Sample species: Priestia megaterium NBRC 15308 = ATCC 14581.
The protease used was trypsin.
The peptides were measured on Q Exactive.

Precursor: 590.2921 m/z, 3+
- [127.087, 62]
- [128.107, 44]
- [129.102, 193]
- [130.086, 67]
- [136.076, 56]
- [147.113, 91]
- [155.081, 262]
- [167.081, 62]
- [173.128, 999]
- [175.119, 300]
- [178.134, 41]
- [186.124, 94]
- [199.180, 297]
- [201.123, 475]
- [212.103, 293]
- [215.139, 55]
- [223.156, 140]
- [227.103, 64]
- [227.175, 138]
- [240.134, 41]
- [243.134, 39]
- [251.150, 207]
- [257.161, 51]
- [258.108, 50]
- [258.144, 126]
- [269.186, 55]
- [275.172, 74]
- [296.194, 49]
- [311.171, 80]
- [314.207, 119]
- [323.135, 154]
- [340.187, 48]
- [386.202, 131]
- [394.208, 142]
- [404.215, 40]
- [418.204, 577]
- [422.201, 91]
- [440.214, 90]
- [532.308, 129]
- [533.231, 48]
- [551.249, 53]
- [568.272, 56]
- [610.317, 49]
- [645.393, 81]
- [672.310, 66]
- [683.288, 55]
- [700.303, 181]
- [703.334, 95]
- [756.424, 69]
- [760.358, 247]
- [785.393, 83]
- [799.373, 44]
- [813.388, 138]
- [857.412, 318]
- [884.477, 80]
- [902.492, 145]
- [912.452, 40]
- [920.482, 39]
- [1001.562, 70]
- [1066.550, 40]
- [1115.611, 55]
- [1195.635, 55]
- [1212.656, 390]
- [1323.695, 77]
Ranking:
1) LNDHGYIVPGLGDAGDR (firm, 99%)
Elemental formula: C76H117N23O26
Theoretical neutral mass: 1767.8540 Da
Matched intensity: 26%
Source protein: Uracil phosphoribosyltransferase (upp, A0A0B6ATA7)
Taxon: Priestia megaterium
Precursor neutral mass: 1767.854 Da
Fragment ions: 136.076 -> Imm-Y; 175.119 -> y1; 418.204 -> y4; 440.214 -> int. PGLGD; 533.231 -> y5; 672.310 -> a6; 700.303 -> b6; 703.334 -> y7; 760.358 -> y8; 785.393 -> a7; 813.388 -> b7; 857.412 -> y9; 912.452 -> b8
Likely also present: SLLLEPNVEQIKEQK (3+), giving 147.113 -> y1; 201.123 -> b2; 275.172 -> y2; 314.207 -> b3; 404.215 -> y3; 532.308 -> y4; 645.393 -> y5; 902.492 -> y7; 1001.562 -> y8; 1115.611 -> y9; 1212.656 -> y10